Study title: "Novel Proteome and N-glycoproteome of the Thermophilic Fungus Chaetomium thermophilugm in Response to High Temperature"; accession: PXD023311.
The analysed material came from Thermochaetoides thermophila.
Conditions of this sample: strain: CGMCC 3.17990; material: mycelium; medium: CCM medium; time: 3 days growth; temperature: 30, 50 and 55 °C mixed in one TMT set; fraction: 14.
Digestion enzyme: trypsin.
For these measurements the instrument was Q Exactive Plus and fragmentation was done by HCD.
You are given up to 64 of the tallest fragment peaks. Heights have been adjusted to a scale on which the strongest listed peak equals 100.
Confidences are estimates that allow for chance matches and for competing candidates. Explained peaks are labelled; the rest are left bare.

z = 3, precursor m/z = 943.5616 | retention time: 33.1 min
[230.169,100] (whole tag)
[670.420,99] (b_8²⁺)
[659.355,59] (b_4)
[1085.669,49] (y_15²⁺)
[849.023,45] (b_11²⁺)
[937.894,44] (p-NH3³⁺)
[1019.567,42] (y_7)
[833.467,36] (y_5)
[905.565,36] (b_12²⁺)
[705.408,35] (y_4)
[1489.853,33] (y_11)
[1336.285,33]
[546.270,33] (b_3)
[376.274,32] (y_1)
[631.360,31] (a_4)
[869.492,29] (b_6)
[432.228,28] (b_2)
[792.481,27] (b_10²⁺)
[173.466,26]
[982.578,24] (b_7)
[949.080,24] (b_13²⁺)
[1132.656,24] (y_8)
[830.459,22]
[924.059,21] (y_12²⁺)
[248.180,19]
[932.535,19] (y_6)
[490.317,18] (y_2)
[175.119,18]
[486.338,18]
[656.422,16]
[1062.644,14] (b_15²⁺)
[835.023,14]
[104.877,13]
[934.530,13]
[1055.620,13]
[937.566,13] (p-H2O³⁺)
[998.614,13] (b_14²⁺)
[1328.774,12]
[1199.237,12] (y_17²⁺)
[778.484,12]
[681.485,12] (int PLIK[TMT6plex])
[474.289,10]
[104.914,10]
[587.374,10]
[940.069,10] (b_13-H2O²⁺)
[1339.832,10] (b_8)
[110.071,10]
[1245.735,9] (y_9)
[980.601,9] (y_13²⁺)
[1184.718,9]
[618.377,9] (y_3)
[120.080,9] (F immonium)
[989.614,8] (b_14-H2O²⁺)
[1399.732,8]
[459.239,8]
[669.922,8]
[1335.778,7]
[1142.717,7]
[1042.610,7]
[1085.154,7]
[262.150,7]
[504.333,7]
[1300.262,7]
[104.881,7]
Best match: [TMT6plex]-SDNLPLIK[TMT6plex]PFLLSVQSQNK[TMT6plex]
Posterior probability: 99%
Modified residues: a TMT 6/10/11-plex tag on the N-terminus, a TMT 6/10/11-plex tag on K8 and a TMT 6/10/11-plex tag on K19 | Chemical formula: C121[13C]12H221N28[15N]3O35 | Calculated mass: 2827.6780 Da | Bonds covered: 15 of 18 | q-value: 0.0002 | Source protein: Clathrin heavy chain (CTHT_0072960, G0SHQ1) | Species: Chaetomium thermophilum | Measured neutral mass: 2827.663 Da